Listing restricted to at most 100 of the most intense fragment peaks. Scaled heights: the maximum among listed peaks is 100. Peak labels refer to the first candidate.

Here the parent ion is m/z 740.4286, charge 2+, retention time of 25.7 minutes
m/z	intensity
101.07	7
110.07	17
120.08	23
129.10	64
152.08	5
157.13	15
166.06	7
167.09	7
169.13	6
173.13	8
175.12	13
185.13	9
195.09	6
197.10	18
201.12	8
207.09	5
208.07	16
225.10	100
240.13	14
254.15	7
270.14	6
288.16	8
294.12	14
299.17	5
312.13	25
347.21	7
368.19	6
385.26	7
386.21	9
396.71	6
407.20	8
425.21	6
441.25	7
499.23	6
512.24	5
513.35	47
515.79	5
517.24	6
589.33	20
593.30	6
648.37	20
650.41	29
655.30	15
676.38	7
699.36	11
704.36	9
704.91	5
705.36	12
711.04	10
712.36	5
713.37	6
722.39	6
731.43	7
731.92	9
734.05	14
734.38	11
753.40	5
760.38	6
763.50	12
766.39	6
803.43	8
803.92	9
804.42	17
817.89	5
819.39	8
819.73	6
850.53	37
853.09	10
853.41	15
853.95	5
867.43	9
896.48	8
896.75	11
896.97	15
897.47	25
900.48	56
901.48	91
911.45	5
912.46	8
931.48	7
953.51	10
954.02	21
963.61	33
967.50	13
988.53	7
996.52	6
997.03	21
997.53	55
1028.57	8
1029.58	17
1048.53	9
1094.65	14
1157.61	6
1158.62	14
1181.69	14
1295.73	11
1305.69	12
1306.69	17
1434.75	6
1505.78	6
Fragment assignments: 129.10 [y1-H2O], 513.35 [y4], 850.53 [y7], 963.61 [y8], 650.41 [y5], 589.33 [b11++], 648.37 [y11++], 110.07 [imm(H)], 157.13 [a2], 1181.69 [y10], 1094.65 [y9], 967.50 [b9], 763.50 [y6], 1295.73 [y11], 699.36 [b7-H2O], 386.21 [b4], 731.92 [precursor-NH3++], 185.13 [b2], 731.43 [precursor-H2O++], 368.19 [b4-H2O], 499.23 [b5-H2O], 517.24 [b5], 299.17 [b3], 704.91 [y12++]
Sequence: ALNSMLSLHPLRK
Chance of being right: 99%
Other possibilities: nothing close
Molecular formula: C65H114N20O17S
Calculated mass: 1478.8392 Da
Mass error: +2.4 ppm
Intensity explained: 30%
Neutral mass: 1478.843 Da
Apparently also in the isolation window: SHSISVTAQFEKPVDLETAR, charge 3, m/z 739.05; its peaks: 175.12 [y1], 225.10 [b2], 312.13 [b3], 347.21 [y3], 425.21 [b4], 512.24 [b5], 704.36 [y6], 712.36 [b7], 803.43 [y7], 900.48 [y8], 1028.57 [y9], 1157.61 [y10]

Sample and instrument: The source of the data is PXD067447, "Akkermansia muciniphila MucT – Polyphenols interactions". Derived from Akkermansia muciniphila ATCC BAA-835. The sample: strain: MucT (ATCC BAA-835); material: cells; medium: basal medium; treatment: vehicle control; time: 12 h. Protease for the digest: trypsin. Measured on Orbitrap Exploris 480 (HCD).